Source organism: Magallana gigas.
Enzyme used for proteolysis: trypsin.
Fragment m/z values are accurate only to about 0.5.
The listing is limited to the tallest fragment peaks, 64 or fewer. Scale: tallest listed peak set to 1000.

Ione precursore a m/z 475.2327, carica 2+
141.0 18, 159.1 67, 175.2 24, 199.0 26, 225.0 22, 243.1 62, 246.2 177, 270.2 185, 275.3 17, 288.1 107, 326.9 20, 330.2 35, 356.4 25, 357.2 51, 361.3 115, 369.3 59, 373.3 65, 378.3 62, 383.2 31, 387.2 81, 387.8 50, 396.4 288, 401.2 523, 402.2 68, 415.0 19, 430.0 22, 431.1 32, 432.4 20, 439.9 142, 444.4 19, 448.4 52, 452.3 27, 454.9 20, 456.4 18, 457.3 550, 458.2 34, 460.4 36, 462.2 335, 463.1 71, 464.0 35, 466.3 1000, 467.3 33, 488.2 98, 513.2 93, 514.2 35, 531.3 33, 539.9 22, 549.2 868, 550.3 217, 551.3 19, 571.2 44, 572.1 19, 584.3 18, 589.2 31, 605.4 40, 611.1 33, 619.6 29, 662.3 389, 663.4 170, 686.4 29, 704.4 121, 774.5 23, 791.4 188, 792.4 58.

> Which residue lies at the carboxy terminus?
R (arginine).

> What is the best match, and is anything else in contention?
ASELSTDAR
Reliability: 99%
Next best: none found

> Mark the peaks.
175.2: y1, 246.2: y2, 361.3: y3, 462.2: y4, 549.2: y5, 662.3: y6, 791.4: y7, 396.4: y7++, 439.9: y8++, 159.1: b2, 288.1: b3, 401.2: b4, 488.2: b5, 704.4: b7, 531.3: y5-H2O, 270.2: b3-H2O, 383.2: b4-H2O, 571.2: b6-H2O, 686.4: b7-H2O, 466.3: p-H2O++, 402.2: b4 iso1, 463.1: y4 iso1, 550.3: y5 iso1, 572.1: b6-H2O iso1, 663.4: y6 iso1, 792.4: y7 iso1